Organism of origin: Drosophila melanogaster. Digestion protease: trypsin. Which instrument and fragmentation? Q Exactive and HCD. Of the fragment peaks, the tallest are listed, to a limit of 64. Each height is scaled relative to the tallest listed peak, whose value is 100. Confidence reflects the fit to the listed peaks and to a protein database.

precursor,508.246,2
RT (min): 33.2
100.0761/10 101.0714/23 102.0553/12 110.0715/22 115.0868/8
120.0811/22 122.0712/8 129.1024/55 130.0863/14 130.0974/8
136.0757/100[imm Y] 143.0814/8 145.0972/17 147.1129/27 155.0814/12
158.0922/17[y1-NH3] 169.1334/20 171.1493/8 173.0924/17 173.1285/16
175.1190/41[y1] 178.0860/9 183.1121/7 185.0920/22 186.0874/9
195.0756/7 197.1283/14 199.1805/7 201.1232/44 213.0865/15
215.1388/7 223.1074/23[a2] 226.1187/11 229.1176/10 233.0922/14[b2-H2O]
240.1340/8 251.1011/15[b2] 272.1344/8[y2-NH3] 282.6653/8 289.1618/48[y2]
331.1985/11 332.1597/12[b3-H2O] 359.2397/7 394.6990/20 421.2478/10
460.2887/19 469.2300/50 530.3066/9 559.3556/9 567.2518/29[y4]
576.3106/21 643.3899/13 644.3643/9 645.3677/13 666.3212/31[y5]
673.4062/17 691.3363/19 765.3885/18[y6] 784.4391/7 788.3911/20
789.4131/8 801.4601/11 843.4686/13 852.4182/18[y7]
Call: YSVVYDNR
Conf.: high
Modified residues: none
Molecular formula: C45H66N12O15
Intensity explained: 33%
Cleavages seen: 6 of 7
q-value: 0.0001
Protein's organism: Drosophila melanogaster